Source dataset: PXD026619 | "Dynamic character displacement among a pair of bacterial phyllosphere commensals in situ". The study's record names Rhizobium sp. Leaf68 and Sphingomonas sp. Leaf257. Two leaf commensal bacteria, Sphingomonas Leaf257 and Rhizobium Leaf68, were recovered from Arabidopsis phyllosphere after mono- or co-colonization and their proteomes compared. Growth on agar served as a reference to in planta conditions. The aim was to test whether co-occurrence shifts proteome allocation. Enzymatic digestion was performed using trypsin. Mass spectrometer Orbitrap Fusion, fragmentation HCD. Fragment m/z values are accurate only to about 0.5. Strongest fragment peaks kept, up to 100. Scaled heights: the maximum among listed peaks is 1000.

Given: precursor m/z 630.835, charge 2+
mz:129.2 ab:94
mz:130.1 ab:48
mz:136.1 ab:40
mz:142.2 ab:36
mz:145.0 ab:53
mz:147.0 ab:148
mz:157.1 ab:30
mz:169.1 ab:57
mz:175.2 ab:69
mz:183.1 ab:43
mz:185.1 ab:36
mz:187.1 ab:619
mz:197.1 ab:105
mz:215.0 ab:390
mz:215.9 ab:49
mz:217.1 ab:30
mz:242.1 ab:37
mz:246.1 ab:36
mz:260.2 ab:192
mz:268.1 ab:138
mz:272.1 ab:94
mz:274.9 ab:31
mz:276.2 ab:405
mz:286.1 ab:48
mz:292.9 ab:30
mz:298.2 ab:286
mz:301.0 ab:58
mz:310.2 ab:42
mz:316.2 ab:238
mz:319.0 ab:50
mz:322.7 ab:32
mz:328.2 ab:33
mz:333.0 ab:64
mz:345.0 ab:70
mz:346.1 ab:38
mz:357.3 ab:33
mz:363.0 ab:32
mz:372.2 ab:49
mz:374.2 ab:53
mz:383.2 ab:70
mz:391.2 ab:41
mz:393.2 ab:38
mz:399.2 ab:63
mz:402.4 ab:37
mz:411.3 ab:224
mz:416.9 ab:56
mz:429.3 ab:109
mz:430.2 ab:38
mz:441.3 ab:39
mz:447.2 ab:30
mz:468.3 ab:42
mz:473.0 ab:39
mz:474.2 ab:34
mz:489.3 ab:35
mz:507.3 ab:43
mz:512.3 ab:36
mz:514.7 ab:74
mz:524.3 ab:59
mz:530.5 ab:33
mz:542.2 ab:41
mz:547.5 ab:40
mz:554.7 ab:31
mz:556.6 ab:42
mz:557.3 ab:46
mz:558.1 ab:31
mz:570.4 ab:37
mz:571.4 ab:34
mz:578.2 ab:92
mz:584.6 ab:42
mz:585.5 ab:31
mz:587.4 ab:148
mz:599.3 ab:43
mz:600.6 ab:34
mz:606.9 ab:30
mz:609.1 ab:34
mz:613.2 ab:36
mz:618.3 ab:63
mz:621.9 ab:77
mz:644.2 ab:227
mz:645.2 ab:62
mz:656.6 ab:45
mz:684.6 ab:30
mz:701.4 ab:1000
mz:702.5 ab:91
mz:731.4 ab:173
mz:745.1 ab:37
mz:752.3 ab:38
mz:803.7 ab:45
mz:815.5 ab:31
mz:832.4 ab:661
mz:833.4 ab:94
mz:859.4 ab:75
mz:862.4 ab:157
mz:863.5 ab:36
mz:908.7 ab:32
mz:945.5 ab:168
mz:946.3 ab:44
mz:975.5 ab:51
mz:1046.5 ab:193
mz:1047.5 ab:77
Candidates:
1. TLTLMGGPVDTR, 99%
Elemental formula: C53H93N15O18S
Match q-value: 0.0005
Measured neutral mass: 1259.655 Da
Stretches of unproven order: T1-L2, P8-V9
Interpreted peaks:
ion	m/z
y1-H2O	157.1
y1	175.2
a2	187.1
b2-H2O	197.1
b2	215.0
y2	276.2
b3-H2O	298.2
b3	316.2
y3	391.2
b4-H2O	411.3
b4	429.3
b4 iso1	430.2
b5-H2O	542.2
y5	587.4
b6-H2O	599.3
y6	644.2
y6 iso1	645.2
y7	701.4
y7 iso1	702.5
y8	832.4
y8 iso1	833.4
y9	945.5
y9 iso1	946.3
y10	1046.5
y10 iso1	1047.5